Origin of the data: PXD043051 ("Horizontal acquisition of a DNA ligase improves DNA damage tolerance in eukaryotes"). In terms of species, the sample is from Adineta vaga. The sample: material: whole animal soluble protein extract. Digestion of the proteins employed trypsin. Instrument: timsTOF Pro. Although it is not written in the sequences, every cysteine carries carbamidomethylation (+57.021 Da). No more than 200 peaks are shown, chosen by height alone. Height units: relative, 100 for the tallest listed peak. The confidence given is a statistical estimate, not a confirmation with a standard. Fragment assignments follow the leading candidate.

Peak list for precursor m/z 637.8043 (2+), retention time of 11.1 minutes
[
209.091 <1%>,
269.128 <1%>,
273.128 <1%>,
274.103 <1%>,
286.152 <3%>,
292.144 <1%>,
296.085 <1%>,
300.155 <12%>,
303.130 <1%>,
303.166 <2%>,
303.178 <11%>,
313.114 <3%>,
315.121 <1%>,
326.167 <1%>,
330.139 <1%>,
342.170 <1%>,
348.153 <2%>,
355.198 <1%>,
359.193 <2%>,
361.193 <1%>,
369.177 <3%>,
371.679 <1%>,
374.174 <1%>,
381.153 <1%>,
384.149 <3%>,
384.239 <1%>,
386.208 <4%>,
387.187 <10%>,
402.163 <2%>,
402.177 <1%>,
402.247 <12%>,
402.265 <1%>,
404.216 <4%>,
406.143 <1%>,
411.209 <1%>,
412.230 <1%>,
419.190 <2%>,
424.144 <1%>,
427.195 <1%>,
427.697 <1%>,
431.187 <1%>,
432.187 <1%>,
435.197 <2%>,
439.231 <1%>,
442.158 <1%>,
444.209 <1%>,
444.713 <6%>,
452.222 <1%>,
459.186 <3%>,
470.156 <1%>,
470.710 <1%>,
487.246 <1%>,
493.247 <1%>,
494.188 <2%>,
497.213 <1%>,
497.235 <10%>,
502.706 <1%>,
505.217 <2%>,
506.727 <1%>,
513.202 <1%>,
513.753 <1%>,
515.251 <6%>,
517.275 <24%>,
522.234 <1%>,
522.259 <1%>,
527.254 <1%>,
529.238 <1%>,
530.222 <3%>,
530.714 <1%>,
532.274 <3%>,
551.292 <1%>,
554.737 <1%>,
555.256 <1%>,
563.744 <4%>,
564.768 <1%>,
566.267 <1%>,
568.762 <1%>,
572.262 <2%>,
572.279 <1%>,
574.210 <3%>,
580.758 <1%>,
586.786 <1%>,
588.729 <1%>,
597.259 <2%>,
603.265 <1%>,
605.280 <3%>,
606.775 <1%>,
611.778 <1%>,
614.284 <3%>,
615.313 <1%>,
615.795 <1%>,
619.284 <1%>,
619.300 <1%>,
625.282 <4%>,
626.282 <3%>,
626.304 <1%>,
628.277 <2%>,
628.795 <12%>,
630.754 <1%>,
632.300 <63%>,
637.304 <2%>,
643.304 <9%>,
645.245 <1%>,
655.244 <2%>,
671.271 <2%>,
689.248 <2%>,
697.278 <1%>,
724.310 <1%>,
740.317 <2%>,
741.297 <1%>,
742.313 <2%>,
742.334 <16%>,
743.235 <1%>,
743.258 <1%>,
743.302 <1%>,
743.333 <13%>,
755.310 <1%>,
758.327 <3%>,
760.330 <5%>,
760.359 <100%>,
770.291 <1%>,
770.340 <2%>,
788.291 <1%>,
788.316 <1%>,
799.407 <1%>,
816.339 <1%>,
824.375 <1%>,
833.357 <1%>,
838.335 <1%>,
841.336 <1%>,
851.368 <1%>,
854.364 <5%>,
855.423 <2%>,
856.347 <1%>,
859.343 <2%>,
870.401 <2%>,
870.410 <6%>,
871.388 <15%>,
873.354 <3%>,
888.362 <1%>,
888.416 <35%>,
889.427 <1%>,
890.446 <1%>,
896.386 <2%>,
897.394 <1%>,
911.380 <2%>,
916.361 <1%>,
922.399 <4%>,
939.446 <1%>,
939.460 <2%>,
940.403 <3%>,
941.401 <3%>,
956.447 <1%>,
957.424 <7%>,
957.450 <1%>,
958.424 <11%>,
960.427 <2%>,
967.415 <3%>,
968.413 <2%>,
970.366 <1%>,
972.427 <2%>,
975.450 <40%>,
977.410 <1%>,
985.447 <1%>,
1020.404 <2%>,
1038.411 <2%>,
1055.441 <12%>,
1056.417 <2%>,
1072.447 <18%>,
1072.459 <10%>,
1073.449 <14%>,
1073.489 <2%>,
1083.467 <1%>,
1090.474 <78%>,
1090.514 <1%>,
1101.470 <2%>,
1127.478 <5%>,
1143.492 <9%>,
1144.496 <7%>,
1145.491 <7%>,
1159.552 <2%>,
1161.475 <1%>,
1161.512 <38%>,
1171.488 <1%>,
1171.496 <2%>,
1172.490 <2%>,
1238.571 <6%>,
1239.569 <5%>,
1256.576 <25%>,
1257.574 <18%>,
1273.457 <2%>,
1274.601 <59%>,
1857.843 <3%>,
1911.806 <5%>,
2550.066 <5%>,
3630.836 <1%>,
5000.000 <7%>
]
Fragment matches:
274.103: int. ADS
286.152: y2-NH3
300.155: b3
303.178: y2
359.193: a4
369.177: b4-H2O
371.679: y6-H2O++
387.187: b4
402.163: int. ADSQ
402.247: y3
444.713: y7++
459.186: int. DSQQ
497.235: b5-H2O
515.251: b5
517.275: y4
614.284: y5-H2O
615.313: a6
628.795: p-H2O++
632.300: y5
643.304: b6
740.317: b7-H2O
758.327: b7
760.359: y6
870.410: y7-H2O
871.388: y7-NH3
873.354: b8
888.416: y7
889.427: y7 isotope
958.424: y8-NH3
972.427: b9
975.450: y8
1072.459: y9-H2O
1083.467: b10-NH3
1090.474: y9
1143.492: y10-H2O
1144.496: y10-H2O isotope
1145.491: y10-H2O 2nd isotope
1161.512: y10
1274.601: p
Proposed peptide: LADSQQDDVQR (very high, 99%)
Mods: none | Precursor error: +3.3 ppm | Backbone bonds with an ion: 9 of 10 | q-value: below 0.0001 | Source protein: Aspergillus nuclease S(1) (EDS130_LOCUS20380, A0A814W9D5) | Measured neutral mass: 1273.594 Da | Residues the ladder does not order: Q10-R11